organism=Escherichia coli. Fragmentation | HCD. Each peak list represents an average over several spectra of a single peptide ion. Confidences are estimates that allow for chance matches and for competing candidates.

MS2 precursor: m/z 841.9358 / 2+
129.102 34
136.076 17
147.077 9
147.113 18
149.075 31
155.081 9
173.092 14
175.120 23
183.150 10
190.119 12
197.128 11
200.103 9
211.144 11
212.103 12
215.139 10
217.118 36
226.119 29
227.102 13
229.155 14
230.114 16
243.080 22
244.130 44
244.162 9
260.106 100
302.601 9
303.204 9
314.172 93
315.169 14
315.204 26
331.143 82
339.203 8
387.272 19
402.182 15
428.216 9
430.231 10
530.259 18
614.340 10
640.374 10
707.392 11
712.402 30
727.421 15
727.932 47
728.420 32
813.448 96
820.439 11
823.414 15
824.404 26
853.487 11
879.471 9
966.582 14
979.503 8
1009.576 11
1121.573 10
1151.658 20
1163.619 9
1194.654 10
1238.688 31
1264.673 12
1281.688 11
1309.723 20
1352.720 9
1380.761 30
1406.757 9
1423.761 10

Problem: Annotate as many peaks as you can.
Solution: 260.106 = b2, 331.143 = b3, 129.102 = y1-H2O, 243.080 = b2-NH3, 147.113 = y1, 230.114 = int(AAS), 402.182 = b4, 1264.673 = y11-NH3, 212.103 = int(AAS-H2O), 1281.688 = y11, 1009.576 = y8, 640.374 = y5, 1194.654 = y10, 1423.761 = y13, 1352.720 = y12, 879.471 = y7-NH3

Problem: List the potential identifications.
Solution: MQAASGQLQQS[Carbamyl]HLLK (confidence 0.99)

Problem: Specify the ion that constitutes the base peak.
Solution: You are looking at b2 at m/z 260.106, which corresponds to the first 2 residues (MQ), charge 1+.